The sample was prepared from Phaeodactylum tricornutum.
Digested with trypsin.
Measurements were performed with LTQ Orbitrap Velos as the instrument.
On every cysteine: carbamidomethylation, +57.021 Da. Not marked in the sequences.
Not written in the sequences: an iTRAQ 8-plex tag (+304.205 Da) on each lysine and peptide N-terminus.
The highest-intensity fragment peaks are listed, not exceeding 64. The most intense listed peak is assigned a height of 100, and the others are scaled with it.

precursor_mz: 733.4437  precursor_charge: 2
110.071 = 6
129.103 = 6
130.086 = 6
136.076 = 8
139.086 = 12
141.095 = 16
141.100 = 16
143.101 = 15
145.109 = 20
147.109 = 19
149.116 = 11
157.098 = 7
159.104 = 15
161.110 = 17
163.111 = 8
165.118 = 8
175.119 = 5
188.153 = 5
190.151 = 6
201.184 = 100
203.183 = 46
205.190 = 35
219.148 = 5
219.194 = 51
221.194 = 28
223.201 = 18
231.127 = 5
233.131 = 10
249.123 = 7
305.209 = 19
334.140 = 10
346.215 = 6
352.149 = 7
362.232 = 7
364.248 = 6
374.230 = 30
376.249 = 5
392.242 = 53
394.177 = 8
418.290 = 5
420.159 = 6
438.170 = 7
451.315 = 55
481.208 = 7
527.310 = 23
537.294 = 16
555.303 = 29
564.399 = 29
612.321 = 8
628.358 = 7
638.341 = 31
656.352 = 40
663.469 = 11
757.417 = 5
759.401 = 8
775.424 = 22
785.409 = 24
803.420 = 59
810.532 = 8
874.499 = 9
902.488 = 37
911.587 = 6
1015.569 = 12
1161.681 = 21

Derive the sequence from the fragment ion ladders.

Precursor m/z 733.4437, charge 2+, neutral mass 1464.873 Da.

The y ladder begins at 19.018 (water plus a proton) and is read from the C-terminus:
y1 451.315: +432.297 = K(+304.21)
y2 564.399: +113.084 = L/I
y3 663.469: +99.070 = V
y4 810.532: +147.063 = F
y5 911.587: +101.055 = T
From the last y ion to the intact peptide (MH+): 554.29 = possibly S + Y, after taking off the terminal +304.21 (order not shown)

b ladder from the N-terminus, baseline proton = 1.007:
b1 392.242: +391.235 = S with the terminal +304.21
b2 555.303: +163.061 = Y
b3 656.352: +101.049 = T
b4 803.420: +147.068 = F
b5 902.488: +99.068 = V
b6 1015.569: +113.081 = L/I
Mass difference, last b ion to MH+ minus H2O: 432.30 = K(+304.21)

Matched peptide: SYTFVLK. Calculated mass: 1464.880 Da. The ladders do not distinguish L from I.

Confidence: 99%
Explained peaks:
- 136.08: imm(Y)
- 305.21: whole tag
- 364.25: a_1
- 392.24: b_1
- 451.32: y_1
- 527.31: a_2
- 537.29: b_2-18
- 555.30: b_2
- 564.40: y_2
- 628.36: a_3
- 638.34: b_3-18
- 656.35: b_3
- 663.47: y_3
- 775.42: a_4
- 785.41: b_4-18
- 803.42: b_4
- 810.53: y_4
- 902.49: b_5
- 911.59: y_5
- 1015.57: b_6